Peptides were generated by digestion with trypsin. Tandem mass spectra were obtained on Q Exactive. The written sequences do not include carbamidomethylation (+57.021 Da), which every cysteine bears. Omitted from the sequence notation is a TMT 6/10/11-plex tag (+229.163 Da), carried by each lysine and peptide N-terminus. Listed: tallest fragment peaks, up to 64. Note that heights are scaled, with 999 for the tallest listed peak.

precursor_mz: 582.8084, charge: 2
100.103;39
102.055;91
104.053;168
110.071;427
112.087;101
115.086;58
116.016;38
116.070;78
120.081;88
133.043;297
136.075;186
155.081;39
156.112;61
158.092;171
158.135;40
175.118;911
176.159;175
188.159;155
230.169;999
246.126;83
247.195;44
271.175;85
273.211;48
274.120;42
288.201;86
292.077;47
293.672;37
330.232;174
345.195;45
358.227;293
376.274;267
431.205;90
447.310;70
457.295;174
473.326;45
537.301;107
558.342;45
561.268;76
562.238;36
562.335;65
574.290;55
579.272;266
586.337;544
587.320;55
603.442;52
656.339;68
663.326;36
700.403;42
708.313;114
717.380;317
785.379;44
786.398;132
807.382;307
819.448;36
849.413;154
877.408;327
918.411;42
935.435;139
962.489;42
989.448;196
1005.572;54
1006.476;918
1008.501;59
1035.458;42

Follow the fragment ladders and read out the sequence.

For precursor m/z 582.8084 and charge 2+: neutral mass 1163.602 Da.

Take water plus a proton (19.018) as the start and read the y series from the C-terminus:
y1 175.118: +156.100 = R
y2 288.201: +113.083 = L/I
y4 579.272: +291.071 = possibly C(+57.02) + M (order not shown)
y5 708.313: +129.041 = E
y6 807.382: +99.069 = V
Step from the last y ion to MH+: 357.23 = Q with the terminal +229.16

b series, N-terminal residue first, counted from a proton (1.007):
b1 358.227: +357.220 = Q with the terminal +229.16
b2 457.295: +99.068 = V
b3 586.337: +129.042 = E
b4 717.380: +131.043 = M
b5 877.408: +160.028 = C(+57.02)
MH+ - H2O - last b ion: 269.19 = possibly L/I + R (order not shown)

Matched peptide: QVEMCIR. Calculated mass: 1163.599 Da. The masses do not tell L from I, so that choice is not read from the ladders.

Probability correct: 99%
Fragment assignments: 175.12 y1 | 288.20 y2 | 579.27 y4 | 708.31 y5 | 807.38 y6 | 358.23 b1 | 457.30 b2 | 586.34 b3 | 717.38 b4 | 877.41 b5 | 158.09 y1-NH3 | 271.18 y2-NH3 | 431.21 y3-NH3 | 330.23 a1 | 558.34 a3 | 849.41 a5 | 574.29 precursor-NH3++ | 246.13 int. CI-CO | 274.12 int. CI | 292.08 int. MC | 102.06 imm(E) | 104.05 imm(M) | 112.09 imm(R-NH3) | 133.04 imm(C(cam)) | 230.17 tag ion